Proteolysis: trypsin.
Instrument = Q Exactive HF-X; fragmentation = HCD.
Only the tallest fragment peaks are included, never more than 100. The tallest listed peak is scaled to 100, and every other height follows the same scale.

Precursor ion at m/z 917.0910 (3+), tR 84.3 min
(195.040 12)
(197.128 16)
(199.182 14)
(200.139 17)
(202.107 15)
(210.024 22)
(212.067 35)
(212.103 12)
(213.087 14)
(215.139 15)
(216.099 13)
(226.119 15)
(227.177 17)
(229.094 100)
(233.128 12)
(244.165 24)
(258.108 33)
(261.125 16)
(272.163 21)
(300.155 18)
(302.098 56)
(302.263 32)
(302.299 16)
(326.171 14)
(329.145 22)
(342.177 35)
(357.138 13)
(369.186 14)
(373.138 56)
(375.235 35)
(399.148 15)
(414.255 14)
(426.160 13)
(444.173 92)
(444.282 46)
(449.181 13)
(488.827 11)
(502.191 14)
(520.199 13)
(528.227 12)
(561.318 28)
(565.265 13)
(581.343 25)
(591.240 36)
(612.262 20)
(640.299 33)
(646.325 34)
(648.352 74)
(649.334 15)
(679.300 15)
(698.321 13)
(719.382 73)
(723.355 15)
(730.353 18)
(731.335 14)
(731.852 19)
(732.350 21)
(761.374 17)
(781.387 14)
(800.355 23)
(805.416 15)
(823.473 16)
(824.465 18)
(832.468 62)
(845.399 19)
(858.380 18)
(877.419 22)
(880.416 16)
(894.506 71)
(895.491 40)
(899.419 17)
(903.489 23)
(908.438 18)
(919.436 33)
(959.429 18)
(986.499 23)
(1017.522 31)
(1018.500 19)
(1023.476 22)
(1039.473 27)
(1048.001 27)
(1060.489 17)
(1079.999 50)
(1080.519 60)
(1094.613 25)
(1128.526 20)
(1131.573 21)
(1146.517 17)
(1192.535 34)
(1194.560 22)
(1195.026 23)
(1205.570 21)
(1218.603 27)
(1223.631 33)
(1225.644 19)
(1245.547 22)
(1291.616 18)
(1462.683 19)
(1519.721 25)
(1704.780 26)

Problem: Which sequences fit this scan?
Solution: DADAAFPVEEGQGPM(+15.99)SNNALASWSIR [confident]

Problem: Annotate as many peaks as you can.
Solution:
258.11  int. ADA
302.10  b3
326.17  int. PVE
329.15  int. ADAA
373.14  b4
375.24  y3
426.16  b5-H2O
444.17  b5
561.32  y4
591.24  b6
648.35  y5
719.38  y6
723.36  y13-NH3^2
731.85  y13^2
732.35  y13^2+i
832.47  y7
903.49  y8
908.44  y17-H2O^2
1080.00  y20^2
1131.57  y10
1218.60  y11
1462.68  y13
1519.72  y14
1704.78  y16

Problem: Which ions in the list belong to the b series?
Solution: b3, b4, b5 and b6.

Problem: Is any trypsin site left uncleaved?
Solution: No site was missed.